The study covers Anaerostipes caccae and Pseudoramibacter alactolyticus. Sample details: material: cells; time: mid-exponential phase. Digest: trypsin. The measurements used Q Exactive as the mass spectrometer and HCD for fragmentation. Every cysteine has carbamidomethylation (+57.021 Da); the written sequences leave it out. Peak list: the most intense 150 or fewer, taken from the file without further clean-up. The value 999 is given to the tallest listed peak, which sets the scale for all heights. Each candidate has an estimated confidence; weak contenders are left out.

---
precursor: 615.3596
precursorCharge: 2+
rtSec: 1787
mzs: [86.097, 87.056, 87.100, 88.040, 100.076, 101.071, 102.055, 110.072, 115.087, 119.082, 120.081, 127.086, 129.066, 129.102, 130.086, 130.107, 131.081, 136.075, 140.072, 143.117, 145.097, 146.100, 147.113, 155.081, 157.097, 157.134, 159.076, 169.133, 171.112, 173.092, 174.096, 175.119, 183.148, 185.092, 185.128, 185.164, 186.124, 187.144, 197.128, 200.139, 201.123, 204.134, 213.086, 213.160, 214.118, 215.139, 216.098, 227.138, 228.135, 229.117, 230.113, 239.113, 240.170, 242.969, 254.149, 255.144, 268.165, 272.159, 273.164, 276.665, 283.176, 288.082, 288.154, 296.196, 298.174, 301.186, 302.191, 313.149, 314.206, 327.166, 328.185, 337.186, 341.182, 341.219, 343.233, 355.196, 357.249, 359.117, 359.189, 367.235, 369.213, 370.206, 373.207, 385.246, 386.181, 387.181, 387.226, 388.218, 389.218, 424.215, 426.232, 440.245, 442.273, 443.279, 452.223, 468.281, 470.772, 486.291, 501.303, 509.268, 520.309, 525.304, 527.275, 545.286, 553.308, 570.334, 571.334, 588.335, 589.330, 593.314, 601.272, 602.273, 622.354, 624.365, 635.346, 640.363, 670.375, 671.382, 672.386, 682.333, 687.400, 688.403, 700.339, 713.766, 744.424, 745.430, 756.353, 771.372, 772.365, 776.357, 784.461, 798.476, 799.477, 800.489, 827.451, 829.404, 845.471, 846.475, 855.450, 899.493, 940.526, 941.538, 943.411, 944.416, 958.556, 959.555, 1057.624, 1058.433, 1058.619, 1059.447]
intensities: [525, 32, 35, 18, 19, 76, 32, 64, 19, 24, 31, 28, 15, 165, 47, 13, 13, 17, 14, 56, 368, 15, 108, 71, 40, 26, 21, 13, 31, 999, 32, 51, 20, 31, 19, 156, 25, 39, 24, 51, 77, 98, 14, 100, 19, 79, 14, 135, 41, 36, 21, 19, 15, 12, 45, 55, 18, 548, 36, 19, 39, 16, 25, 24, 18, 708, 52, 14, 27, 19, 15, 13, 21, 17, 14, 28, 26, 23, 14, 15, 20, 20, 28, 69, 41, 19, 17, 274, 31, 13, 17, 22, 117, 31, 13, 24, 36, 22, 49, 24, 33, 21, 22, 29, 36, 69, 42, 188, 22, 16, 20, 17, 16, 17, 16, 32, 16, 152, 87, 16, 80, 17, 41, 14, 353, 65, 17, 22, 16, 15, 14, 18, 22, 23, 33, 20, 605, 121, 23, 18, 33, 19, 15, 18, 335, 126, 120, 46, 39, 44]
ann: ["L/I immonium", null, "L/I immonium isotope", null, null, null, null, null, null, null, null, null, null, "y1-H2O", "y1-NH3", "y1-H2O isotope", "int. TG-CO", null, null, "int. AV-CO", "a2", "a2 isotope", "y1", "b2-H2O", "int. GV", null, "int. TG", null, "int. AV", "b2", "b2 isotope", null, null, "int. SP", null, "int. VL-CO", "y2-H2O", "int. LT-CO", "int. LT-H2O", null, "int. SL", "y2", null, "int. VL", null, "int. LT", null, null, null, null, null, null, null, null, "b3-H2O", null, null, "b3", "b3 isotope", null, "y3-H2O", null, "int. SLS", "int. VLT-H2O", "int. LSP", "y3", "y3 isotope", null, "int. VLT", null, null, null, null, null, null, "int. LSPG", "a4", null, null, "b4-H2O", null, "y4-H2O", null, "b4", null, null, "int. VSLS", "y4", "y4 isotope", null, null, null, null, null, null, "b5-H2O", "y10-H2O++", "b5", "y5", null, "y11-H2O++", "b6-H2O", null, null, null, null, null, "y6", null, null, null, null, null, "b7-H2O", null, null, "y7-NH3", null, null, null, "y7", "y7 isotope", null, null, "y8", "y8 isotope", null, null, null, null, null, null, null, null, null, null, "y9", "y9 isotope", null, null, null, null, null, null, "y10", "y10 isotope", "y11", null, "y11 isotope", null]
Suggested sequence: TAVLTGVSLSPGK (confidence 0.99)
Mods: none
Bonds covered: 11 of 12
Organism: Pseudoramibacter alactolyticus
Residues whose order the peaks leave open: T1-A2